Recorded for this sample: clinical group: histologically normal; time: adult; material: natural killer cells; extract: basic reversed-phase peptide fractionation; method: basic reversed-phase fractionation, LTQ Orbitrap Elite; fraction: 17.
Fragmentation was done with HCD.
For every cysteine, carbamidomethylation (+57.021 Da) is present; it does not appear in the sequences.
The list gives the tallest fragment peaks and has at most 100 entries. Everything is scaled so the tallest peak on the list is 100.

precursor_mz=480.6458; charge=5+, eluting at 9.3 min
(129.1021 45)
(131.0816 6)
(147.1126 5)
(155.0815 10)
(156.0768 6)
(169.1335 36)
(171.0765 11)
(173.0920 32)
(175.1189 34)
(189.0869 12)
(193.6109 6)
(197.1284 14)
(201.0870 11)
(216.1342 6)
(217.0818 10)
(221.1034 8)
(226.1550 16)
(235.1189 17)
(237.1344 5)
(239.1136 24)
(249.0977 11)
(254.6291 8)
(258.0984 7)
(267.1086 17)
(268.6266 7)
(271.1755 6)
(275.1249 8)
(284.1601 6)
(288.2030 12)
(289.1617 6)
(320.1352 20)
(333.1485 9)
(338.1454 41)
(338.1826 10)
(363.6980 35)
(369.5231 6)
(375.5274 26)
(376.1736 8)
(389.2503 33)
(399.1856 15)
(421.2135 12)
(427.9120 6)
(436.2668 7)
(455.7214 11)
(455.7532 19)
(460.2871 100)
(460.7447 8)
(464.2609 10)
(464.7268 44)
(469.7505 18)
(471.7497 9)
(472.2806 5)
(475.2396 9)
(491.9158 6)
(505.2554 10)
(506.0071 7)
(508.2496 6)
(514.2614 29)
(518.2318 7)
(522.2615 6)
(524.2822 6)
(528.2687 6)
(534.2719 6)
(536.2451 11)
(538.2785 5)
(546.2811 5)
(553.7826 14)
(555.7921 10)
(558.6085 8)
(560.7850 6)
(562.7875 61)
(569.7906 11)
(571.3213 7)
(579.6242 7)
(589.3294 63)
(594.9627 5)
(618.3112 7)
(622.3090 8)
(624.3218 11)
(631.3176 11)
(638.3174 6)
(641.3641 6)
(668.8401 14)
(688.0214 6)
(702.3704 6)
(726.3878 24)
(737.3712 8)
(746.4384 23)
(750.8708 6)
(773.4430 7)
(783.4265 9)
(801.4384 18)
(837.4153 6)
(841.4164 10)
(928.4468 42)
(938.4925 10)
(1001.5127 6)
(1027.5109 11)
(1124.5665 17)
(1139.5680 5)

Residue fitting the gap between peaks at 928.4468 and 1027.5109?
Peak-to-peak difference 99.0641; matches valine (V), residue mass 99.0684.

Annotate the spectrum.
460.2871: y4
589.3294: y5
562.7875: y10 2+
464.7268: y8 2+
928.4468: y8
338.1454: b3
169.1335: internal PV-CO
363.6980: y6 2+
175.1189: y1
389.2503: y3
173.0920: a2
514.2614: y9 2+
375.5274: y10 3+
239.1136: internal TH
726.3878: y6
320.1352: b3-H2O
1124.5665: y10
235.1189: internal HP
267.1086: internal EH
226.1550: internal PK
399.1856: internal PVSD
553.7826: y10-H2O 2+
197.1284: internal PV
421.2135: y7 2+
288.2030: y2
455.7214: y8-H2O 2+
536.2451: internal PVSDH
1027.5109: y9
201.0870: b2
569.7906: b10 2+
249.0977: internal EH-H2O
631.3176: y11 2+
464.2609: internal HPKT
841.4164: y7
505.2554: y9-H2O 2+
338.1826: internal THV
475.2396: internal HVTH
221.1034: internal TH-H2O
622.3090: y11-H2O 2+
376.1736: internal THH
275.1249: internal HH
558.6085: b15 3+
571.3213: y5-H2O
271.1755: y2-NH3
638.3174: b11 2+
837.4153: b15 2+
1001.5127: b9
688.0214: y18 3+
560.7850: b10-H2O 2+
284.1601: internal PVS
237.1344: internal HV

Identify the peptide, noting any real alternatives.
AEHPKTHVTHHPVSDHEATLR
Est. probability: 98%
Other contenders: none

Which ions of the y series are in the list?
y1, y2, y3, y4, y5, y6, y7, y8, y9, y10, y11 and y18.

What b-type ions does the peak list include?
b2, b3, b9, b10, b11 and b15.

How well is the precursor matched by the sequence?
Compared with the calculated m/z (480.6451), the error amounts to +1.5 ppm.

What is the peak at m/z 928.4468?
The annotation at m/z 928.4468 is y8, which stands for the last 8 residues (SDHEATLR), charge 1+.